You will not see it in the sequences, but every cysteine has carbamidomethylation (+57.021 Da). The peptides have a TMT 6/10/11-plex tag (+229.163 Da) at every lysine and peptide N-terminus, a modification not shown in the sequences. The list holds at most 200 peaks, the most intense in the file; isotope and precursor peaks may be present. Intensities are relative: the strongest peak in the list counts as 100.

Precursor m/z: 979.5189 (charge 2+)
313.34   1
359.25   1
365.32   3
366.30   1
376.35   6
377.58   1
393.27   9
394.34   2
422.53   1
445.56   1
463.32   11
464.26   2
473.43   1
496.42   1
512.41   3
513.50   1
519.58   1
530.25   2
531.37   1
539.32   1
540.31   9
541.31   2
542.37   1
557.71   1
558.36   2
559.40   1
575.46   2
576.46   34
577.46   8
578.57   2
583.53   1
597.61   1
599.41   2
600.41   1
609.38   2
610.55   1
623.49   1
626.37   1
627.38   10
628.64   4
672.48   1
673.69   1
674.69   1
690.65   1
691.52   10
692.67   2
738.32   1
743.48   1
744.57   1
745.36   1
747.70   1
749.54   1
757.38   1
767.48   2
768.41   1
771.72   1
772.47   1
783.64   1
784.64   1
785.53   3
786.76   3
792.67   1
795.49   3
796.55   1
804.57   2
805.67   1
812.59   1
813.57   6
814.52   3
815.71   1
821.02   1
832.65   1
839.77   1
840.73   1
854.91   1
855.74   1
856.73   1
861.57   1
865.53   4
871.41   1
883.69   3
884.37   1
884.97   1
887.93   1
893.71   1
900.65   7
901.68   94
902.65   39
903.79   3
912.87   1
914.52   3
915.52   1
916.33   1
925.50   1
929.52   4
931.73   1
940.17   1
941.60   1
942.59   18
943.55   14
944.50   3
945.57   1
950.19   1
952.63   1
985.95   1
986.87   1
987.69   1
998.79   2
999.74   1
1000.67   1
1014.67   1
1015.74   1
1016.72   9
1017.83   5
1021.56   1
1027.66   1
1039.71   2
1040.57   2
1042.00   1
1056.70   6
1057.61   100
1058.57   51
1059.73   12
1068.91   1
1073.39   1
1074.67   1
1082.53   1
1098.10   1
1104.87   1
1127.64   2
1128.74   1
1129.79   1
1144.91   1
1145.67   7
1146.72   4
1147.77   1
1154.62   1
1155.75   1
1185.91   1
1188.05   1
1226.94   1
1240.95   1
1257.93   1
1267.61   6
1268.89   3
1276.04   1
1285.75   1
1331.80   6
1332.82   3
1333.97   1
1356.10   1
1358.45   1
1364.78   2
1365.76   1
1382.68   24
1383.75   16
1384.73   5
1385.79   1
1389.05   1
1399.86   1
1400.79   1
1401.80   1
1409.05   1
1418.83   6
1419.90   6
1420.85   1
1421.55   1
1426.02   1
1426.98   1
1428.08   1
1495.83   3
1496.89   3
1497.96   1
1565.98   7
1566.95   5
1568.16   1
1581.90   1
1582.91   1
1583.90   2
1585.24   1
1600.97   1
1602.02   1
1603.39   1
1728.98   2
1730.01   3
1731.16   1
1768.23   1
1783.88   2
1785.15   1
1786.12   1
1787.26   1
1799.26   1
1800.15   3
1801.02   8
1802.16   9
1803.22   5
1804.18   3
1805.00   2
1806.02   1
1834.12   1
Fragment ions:
y1 +K	376.35
y2 +S	463.32
y3 +L	576.46
y4 +D	691.52
y6 +PI	901.68
y7 +D	1016.72
y8 +E	1145.67
y9 +W	1331.80
y10 +S	1418.83
y11 +F	1565.98
b1 +Y	393.27
b2 +F	540.31
b3 +S	627.38
b4 +W	813.57
b5 +E	942.59
b6 +D	1057.61
b8 +PI	1267.61
b9 +D	1382.68
b10 +L	1495.83
y6-18	883.69
b3-18	609.38
b4-18	795.49
b6-18	1039.71
a1	365.32
a2	512.41
a4	785.53
a5	914.52
b1 isotope	394.34
y2 isotope	464.26
b2 isotope	541.31
y3 isotope	577.46
b3-18 isotope	610.55
y4 isotope	692.67
b4-18 isotope	796.55
b4 isotope	814.52
y6 isotope	902.65
b5 isotope	943.55
y7 isotope	1017.83
b6-18 isotope	1040.57
b6 isotope	1058.57
y8 isotope	1146.72
y9 isotope	1332.82
b9 isotope	1383.75
y10 isotope	1419.90
b10 isotope	1496.89
y11 isotope	1566.95
Hits:
1. YFSWEDPIDLSK (0.99)
Formula: C87[13C]8H138N16[15N]2O26 | Calculated mass: 1957.0239 Da | Share of listed intensity explained: 76% | Cleavages seen: 10 of 11 | Protein: methionine adenosyltransferase (PECAL_5P18070, A0A8J2T0S0) | Position in protein: 1285-1296 | Taxon: Pelagomonas calceolata | Residues whose order the peaks leave open: P7-I8

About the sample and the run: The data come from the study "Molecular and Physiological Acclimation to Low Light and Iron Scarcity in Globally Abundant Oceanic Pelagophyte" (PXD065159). Sampled organism(s): Pelagomonas calceolata. Sample conditions: strain: CCMP1756; material: cells; medium: Aquil synthetic seawater; mixed conditions: iron replete, deplete and resupply at high and low light, day and night, plus pooled reference; fraction: 3. The sample was digested using trypsin. Instrument: LTQ Orbitrap Velos, CID. Fragments were measured at unit resolution, so match them within 0.5 m/z.